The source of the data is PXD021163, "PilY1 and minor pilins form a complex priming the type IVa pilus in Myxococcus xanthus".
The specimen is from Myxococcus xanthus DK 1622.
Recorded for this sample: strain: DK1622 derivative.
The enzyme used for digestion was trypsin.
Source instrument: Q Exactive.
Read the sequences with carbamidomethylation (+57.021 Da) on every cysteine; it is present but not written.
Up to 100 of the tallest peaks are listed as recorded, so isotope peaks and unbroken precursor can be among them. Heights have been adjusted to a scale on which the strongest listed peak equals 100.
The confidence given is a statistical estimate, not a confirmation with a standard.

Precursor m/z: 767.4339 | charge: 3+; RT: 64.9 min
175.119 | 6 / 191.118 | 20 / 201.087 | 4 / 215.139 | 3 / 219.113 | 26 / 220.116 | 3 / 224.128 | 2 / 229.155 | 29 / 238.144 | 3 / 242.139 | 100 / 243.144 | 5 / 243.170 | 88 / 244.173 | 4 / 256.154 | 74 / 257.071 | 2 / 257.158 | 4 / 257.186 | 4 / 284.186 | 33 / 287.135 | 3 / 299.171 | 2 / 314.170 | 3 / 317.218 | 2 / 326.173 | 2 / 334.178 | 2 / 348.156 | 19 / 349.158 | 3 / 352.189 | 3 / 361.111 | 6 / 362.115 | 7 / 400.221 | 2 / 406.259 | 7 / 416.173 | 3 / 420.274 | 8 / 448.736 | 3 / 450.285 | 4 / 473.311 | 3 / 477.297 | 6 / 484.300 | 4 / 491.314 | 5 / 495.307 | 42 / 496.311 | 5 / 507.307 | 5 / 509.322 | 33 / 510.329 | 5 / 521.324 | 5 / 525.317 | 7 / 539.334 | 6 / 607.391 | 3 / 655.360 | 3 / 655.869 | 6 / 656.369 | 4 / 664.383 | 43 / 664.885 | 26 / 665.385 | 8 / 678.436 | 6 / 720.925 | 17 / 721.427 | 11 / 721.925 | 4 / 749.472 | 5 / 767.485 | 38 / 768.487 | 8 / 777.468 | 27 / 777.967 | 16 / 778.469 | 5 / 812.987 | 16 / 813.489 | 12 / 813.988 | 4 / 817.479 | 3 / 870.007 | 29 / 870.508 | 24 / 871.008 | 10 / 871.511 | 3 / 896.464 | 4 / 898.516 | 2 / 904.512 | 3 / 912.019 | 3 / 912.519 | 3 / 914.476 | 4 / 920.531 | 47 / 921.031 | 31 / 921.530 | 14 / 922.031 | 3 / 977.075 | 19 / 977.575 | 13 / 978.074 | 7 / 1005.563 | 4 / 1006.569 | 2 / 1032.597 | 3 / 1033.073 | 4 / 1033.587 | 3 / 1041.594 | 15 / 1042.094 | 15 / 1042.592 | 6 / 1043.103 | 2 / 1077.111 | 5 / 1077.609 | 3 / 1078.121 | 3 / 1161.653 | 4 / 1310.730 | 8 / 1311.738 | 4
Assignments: 175.119 y1; 191.118 a2; 219.113 b2; 220.116 b2 M+1; 287.135 internal-TNA; 299.171 internal-NAL; 314.170 internal-AEL; 348.156 b3; 349.158 b3 M+1; 400.221 internal-LTNA; 655.869 y12-NH3 2+; 656.369 y12-NH3 2+ M+1; 664.383 y12 2+; 664.885 y12 2+ M+1; 665.385 y12 2+ M+2; 720.925 y13 2+; 721.427 y13 2+ M+1; 721.925 y13 2+ M+2; 777.468 y14 2+; 777.967 y14 2+ M+1; 778.469 y14 2+ M+2; 812.987 y15 2+; 813.489 y15 2+ M+1; 813.988 y15 2+ M+2; 870.007 y16 2+; 870.508 y16 2+ M+1; 871.008 y16 2+ M+2; 871.511 y16 2+ M+3; 912.019 y17-NH3 2+; 912.519 y17-NH3 2+ M+1; 920.531 y17 2+; 921.031 y17 2+ M+1; 921.530 y17 2+ M+2; 922.031 y17 2+ M+3; 977.075 y18 2+; 977.575 y18 2+ M+1; 978.074 y18 2+ M+2; 1032.597 y19-H2O 2+; 1033.073 y19-NH3 2+; 1041.594 y19 2+; 1042.094 y19 2+ M+1; 1042.592 y19 2+ M+2; 1043.103 y19 2+ M+3; 1077.111 y20 2+; 1077.609 y20 2+ M+1; 1310.730 y12-NH3; 1311.738 y12-NH3 M+1
Peptide: FAELTNALIPGGRGLVQQLFR
Estimated probability: 0.99
Runners-up: -
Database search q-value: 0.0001; Protein: Uncharacterized protein (MXAN_4293, Q1D4F5); Stretches of unproven order: P10-F20
Looks chimeric with: HGIYALTGTIIGVTSSSAVGVAVK, 3+, precursor 767.77. Ions: 317.218 y3; 473.311 y5; 655.360 b6; 817.479 y9; 904.512 y10; 914.476 b9; 1005.563 y11; 1161.653 y13